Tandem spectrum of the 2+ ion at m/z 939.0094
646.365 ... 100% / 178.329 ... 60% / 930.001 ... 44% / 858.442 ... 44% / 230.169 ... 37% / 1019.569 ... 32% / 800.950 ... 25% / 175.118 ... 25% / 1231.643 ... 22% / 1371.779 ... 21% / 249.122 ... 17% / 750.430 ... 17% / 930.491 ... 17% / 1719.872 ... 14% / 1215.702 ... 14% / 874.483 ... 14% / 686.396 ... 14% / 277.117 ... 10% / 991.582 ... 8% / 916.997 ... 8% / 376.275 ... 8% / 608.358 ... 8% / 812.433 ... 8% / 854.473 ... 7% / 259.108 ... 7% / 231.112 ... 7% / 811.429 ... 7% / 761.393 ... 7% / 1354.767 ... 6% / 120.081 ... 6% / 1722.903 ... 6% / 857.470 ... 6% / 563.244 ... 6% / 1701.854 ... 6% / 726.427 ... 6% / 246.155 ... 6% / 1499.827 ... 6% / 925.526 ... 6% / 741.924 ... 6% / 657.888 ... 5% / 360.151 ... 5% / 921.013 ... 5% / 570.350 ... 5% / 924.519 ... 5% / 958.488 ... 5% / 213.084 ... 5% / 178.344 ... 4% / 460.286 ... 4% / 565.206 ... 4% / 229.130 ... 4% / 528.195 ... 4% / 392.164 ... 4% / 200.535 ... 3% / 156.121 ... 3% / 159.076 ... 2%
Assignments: y1 = 175.12, y2 = 246.16, y4 = 460.29, y5 = 646.37, y6 = 761.39, y7 = 858.44, y8 = 1215.70, y8++ = 608.36, y9++ = 657.89, y10 = 1371.78, y10++ = 686.40, y11 = 1499.83, y11++ = 750.43, y12++ = 800.95, y13++ = 874.48, b2 = 277.12, b5 = 563.24, b7 = 1019.57, b9 = 1231.64, y2-NH3 = 229.13, y10-NH3 = 1354.77, b2-H2O = 259.11, b3-H2O = 360.15, a2 = 249.12, precursor-H2O++ = 930.00, precursor-NH3++ = 930.49, int. PD = 213.08, imm. F = 120.08, whole tag = 230.17
Leading candidate: EFTQGVK(tmt)PDWTIAR
Confidence: 0.99
Could also be: nothing close
Molecular formula: C83[13C]4H134N21[15N]O24 | Precursor error: -0.2 ppm | Intensity explained: 72% | Protein match: m-AAA protease-interacting protein 1, mitochondrial (MAIP1, Q8WWC4) | Position in protein: 270-283 | Taxon: Homo sapiens | Neutral mass: 1876.004 Da | Stretches of unproven order: T11-I12

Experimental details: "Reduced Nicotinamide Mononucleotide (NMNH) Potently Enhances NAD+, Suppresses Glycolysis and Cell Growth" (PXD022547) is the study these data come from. The sample originates from Homo sapiens. Recorded for this sample: material: cultured cells. The protease used was trypsin. Spectra from Orbitrap Fusion Lumos, fragmentation method HCD.